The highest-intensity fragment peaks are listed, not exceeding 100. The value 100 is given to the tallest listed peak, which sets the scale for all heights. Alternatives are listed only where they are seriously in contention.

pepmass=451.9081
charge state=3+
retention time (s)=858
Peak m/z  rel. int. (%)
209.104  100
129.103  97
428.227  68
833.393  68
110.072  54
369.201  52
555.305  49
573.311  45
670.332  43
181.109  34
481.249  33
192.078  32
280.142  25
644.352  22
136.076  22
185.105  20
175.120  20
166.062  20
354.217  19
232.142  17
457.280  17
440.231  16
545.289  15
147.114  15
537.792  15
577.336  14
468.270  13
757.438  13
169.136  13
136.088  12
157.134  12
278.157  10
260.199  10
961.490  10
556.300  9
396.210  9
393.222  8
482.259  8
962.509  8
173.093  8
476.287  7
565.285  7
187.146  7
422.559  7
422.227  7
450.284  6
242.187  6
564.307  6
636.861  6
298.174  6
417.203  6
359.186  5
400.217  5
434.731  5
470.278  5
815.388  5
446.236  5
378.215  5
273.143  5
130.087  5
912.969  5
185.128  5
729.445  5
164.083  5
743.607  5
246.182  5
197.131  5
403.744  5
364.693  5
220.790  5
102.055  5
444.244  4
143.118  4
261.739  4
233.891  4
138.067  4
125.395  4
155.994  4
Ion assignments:
110.07,imm H
136.08,imm Y
157.13,internal-AL-CO
175.12,y1
181.11,a2
185.11,y3 2+
185.13,internal-AL
209.10,b2
232.14,y2
242.19,internal-LK
278.16,y5 2+
280.14,b3
369.20,y3
393.22,b4
417.20,y7 2+
428.23,y11 3+
446.24,precursor-NH3 3+
450.28,internal-HALK
468.27,y4
476.29,internal-ALKY
481.25,y8 2+
537.79,y9 2+
555.31,y5
564.31,y10-H2O 2+
573.31,y10 2+
670.33,y6
815.39,y7-H2O
833.39,y7
961.49,y8
Candidate sequences:
1. AHALKYDSVHGR | secure
Mods: none
Chemical formula: C59H92N20O17
Calculated monoisotopic mass: 1352.6949 Da
Error: +5.6 ppm
Explained intensity: 60%
Cleavages seen: 11 of 11
Source protein: Glyceraldehyde-3-phosphate dehydrogenase (SAMN02745219_00590, A0A1M6C463)
Location: 50-61
Precursor neutral mass: 1352.702 Da

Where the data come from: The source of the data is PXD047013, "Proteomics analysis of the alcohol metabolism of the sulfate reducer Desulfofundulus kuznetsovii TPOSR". Taxon: Desulfofundulus sp. TPOSR. Sample details: strain: TPOSR (DSM 110707); genome: GCF_011393055.1; material: cells; treatment: lactate (20 mM) as electron donor; time: mid-exponential phase. The peptides result from digestion with trypsin. Acquired on Orbitrap Exploris 480 with HCD.